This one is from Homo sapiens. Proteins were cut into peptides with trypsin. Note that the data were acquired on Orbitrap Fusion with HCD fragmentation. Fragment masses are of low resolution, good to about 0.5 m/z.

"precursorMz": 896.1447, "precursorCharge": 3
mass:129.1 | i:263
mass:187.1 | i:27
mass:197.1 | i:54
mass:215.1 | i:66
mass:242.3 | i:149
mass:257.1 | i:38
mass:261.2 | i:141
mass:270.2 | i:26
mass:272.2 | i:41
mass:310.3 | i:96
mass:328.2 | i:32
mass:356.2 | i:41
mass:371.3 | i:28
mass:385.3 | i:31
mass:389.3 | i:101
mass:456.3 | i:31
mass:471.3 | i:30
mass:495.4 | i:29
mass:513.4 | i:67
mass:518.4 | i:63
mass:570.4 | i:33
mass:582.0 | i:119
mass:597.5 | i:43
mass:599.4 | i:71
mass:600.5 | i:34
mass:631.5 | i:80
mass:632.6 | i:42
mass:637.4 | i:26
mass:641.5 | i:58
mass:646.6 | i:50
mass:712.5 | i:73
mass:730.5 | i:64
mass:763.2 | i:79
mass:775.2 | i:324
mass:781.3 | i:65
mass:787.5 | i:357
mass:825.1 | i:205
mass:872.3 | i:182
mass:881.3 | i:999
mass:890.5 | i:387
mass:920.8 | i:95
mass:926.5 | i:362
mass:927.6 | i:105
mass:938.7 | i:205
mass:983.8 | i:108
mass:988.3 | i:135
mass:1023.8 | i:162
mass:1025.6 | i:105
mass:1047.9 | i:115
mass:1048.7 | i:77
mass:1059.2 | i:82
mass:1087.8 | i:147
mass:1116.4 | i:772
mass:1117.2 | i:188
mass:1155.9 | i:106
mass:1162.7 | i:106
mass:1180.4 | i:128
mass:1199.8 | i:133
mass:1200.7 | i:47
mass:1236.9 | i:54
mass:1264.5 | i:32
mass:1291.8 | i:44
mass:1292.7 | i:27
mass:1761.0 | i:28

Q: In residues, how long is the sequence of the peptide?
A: Length: 27 residues.

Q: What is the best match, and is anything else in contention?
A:
#1 LTLKGGAAVDPDSGLEHSAHVLEKGGK	firm, 99%

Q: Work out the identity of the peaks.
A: {"y1-H2O": 129.1, "b2-H2O": 197.1, "b2": 215.1, "y3": 261.2, "b3-H2O": 310.3, "b3": 328.2, "y4-H2O": 371.3, "y4": 389.3, "b4": 456.3, "b5-H2O": 495.4, "b5": 513.4, "y5": 518.4, "b6": 570.4, "y11^2 or y17-H2O^3": 582.0, "y6": 631.5, "y6 iso1": 632.6, "b7": 641.5, "y12^2": 646.6, "y7": 730.5, "b16^2": 763.2, "y15^2": 775.2, "y24^3": 787.5, "y25^3": 825.1, "y17-H2O^2": 872.3, "y17^2": 881.3, "parent-H2O^3": 890.5, "y9-H2O": 920.8, "b10": 926.5, "b10 iso1": 927.6, "y9 or y18^2": 938.7, "y19^2": 988.3, "y20^2 or b11": 1023.8, "y10": 1025.6, "y21^2": 1059.2, "y22^2": 1087.8, "y23^2": 1116.4, "y11": 1162.7, "y24^2": 1180.4, "y25^2": 1236.9, "y12": 1291.8, "y12 iso1": 1292.7, "y17": 1761.0}

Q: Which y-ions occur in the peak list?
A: y3, y4, y5, y6, y7, y10, y11, y12, y15, y17, y19, y21, y22, y23, y24 and y25.